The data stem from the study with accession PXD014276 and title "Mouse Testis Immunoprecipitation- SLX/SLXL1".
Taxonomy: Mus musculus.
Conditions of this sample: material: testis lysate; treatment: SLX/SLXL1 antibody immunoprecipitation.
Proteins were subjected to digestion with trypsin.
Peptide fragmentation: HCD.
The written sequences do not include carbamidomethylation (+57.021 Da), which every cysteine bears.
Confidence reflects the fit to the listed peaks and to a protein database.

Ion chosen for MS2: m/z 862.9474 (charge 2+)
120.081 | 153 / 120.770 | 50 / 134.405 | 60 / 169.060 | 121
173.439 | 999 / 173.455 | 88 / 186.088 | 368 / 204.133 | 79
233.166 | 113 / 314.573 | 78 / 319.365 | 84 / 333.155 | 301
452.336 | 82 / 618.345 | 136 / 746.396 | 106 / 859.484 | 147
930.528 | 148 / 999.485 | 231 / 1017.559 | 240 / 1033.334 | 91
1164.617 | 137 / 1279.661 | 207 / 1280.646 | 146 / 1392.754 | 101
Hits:
* GQFLDFSALQATELGK [very high]
Mods: none
Elemental formula: C78H121N19O25
Precursor mass error: +1.2 ppm
Matched intensity: 53%
Backbone bonds with an ion: 10 of 15
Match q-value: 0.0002
Protein's organism: Mus musculus
Neutral mass: 1723.880 Da
Order taken from the database: G1-Q2, A11-L14, G15-K16
Ion assignments: {"immonium F": 120.081, "b2-NH3": 169.060, "b2": 186.088, "y2": 204.133, "b3": 333.155, "y6": 618.345, "y7": 746.396, "y8": 859.484, "y9": 930.528, "y10": 1017.559, "y11": 1164.617, "y12": 1279.661, "y13": 1392.754}